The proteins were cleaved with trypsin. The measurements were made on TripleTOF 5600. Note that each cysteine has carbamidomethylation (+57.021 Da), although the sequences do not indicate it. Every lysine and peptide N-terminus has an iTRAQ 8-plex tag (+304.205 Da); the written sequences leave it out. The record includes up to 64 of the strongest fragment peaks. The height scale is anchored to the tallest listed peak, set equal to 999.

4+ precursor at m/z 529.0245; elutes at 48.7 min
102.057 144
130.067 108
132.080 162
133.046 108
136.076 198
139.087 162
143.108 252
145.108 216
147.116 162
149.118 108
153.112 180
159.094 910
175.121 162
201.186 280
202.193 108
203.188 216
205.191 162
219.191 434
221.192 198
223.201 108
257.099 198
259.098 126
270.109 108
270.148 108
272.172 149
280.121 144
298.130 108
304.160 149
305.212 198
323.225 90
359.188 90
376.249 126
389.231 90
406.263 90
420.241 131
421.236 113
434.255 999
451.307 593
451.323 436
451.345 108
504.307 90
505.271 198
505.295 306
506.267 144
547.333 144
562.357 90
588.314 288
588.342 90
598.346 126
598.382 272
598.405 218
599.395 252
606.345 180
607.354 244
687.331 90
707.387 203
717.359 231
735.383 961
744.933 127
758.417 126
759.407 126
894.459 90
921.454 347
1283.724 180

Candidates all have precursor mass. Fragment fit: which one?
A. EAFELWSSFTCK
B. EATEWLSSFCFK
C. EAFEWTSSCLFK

Best fit: B
Series b and y, matched ions: 3 for A, 8 for B and 4 for C.

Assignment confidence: 99%
What each peak is: 102.057: imm. E, 159.094: imm. W, 305.212: whole tag, 406.263: a1, 434.255: b1, 451.323: y1, 505.295: b2, 588.314: y7-NH3²⁺, 598.382: y2, 606.345: b3, 707.387: a4, 717.359: b4-H2O, 735.383: b4, 758.417: y3, 921.454: b5